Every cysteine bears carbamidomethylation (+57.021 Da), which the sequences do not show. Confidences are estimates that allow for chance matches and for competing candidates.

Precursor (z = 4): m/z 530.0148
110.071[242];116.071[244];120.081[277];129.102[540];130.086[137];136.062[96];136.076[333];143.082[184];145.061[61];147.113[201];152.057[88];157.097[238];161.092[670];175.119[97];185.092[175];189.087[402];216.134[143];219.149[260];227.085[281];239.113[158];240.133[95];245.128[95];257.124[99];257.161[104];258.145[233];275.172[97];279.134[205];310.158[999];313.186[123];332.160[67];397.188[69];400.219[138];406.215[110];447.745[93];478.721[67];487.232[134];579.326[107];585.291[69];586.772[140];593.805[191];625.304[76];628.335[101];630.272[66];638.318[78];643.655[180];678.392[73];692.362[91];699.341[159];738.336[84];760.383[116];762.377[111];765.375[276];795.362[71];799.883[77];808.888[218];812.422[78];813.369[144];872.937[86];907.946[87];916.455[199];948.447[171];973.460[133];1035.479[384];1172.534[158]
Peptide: TSPSKSPFLHSGMK(bio)MQK
Estimated confidence: 90%
Elemental formula: C92H149N25O26S3 | Error: +1.6 ppm | Explained intensity: 55% | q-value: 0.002 | Source protein: AT-rich interactive domain-containing protein 1A (Arid1a, A2BH40) | Position in protein: 1600-1616 | Protein's organism: Mus musculus | Measured neutral mass: 2116.030 Da | Order not fixed by the main ion series: T1-S2, P7-L9, G12-M13
Fragment annotation:
147.113,y1+
275.172,y2+
406.215,y3+
760.383,y4+
948.447,y6+
1035.479,y7+
1172.534,y8+
586.772,y8++
765.375,y11++
808.888,y12++
872.937,y13++
916.455,y14++
643.655,y15+++
189.087,b2+
129.102,y1-H2O+
130.086,y1-NH3+
257.161,y2-H2O+
799.883,y12-H2O++
907.946,y14-NH3++
161.092,a2+
258.145,a3+
145.061,int(SG)
157.097,int(SP-CO)
185.092,int(SP)
216.134,int(SK)
245.128,int(PF)
313.186,int(PSK)
332.160,int(SPF)
400.219,int(SPSK)
630.272,int(SGMK(bio))
110.071,imm(H)
120.081,imm(F)

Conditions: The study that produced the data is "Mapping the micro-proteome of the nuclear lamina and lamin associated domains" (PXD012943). The sample originates from Mus musculus. The protease used was trypsin. Measured on LTQ Orbitrap (HCD).